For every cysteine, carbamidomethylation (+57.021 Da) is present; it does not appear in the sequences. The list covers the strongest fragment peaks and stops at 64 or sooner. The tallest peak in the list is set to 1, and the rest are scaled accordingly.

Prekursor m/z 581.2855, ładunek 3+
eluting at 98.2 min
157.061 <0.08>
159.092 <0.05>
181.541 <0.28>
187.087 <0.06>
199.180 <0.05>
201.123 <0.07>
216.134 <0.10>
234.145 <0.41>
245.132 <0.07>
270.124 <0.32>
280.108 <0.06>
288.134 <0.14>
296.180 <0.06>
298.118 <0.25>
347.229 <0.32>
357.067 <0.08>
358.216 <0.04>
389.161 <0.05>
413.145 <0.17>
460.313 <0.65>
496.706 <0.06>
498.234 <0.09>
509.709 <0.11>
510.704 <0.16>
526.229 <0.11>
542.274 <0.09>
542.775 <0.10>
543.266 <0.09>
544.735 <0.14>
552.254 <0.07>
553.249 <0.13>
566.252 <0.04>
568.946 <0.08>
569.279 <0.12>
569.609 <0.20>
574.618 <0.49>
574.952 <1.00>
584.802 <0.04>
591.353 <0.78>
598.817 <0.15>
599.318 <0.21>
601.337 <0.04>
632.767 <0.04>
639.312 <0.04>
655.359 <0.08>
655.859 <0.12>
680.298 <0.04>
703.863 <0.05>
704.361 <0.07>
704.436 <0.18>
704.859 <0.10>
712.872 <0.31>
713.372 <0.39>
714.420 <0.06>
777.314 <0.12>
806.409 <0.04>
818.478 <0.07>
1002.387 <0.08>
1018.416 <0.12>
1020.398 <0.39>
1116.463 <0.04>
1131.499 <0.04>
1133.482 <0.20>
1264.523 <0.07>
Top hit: EWDLLNENIMLLSK with an aluminium ion in place of three protons (+23.958 Da); the site is not settled - 0.90
Source protein: 26S proteasome non-ATPase regulatory subunit 12 (PSMD12, O00232) | Protein positions: 79-92 | Taxon: Homo sapiens
Interpreted peaks: 591.35 is y5, 460.31 is y4, 234.15 is y2, 1020.40 is b8-H2O, 347.23 is y3, 298.12 is b2-H2O, 1133.48 is b9-H2O, 704.44 is y6, 413.15 is b3-H2O, 288.13 is a2, 526.23 is b4-H2O, 704.86 is y12-H2O 2+, 216.13 is y2-H2O, 543.27 is y9 2+, 245.13 is IM internal, 201.12 is LS internal, 1264.52 is b10-H2O, 818.48 is y7, 296.18 is y5 2+, 159.09 is imm(W), 358.22 is IML internal, 639.31 is b5-H2O

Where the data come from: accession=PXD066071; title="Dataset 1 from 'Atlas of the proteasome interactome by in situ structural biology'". Organism(s): Homo sapiens. The sample: treatment: in situ SDA crosslinking with UV; fraction: SEC fraction 9. Protease: trypsin. Run on Orbitrap Eclipse.